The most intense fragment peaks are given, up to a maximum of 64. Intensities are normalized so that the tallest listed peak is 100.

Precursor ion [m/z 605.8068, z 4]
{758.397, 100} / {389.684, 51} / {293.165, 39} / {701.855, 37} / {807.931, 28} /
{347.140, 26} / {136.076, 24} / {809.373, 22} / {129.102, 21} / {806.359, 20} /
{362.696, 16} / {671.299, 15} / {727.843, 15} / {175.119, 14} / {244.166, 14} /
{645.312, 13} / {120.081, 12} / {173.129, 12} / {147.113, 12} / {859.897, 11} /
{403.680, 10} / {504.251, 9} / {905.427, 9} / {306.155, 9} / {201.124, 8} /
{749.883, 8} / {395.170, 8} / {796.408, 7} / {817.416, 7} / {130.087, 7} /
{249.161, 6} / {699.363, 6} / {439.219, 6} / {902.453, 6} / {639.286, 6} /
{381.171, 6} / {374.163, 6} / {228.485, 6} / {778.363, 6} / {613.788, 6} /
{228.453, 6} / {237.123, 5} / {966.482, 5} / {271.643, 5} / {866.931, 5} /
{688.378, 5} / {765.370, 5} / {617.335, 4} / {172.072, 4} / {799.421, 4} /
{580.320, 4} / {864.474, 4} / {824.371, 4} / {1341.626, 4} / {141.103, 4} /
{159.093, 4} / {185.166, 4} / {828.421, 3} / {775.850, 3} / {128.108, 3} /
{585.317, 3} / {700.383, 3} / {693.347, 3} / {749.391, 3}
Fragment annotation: 175.119 (y1), 271.643 (y4++), 347.140 (y5++), 395.170 (y6-NH3++), 403.680 (y6++), 749.391 (b13-H2O++), 749.883 (b13-NH3++), 758.397 (b13++), 799.421 (b14-NH3++), 806.359 (y6), 807.931 (b14++), 864.474 (b15++), 905.427 (y7)
Suggested sequence: RETMRPSSRVALMVLC(triox)ETHR
Assignment confidence: 0.35
Competing matches: something unlisted - 0.65

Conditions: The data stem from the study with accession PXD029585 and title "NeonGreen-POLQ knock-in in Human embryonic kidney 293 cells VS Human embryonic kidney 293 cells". The analysed material came from Homo sapiens. The digesting enzyme was trypsin. For these measurements the instrument was Orbitrap Exploris 480 and fragmentation was done by HCD.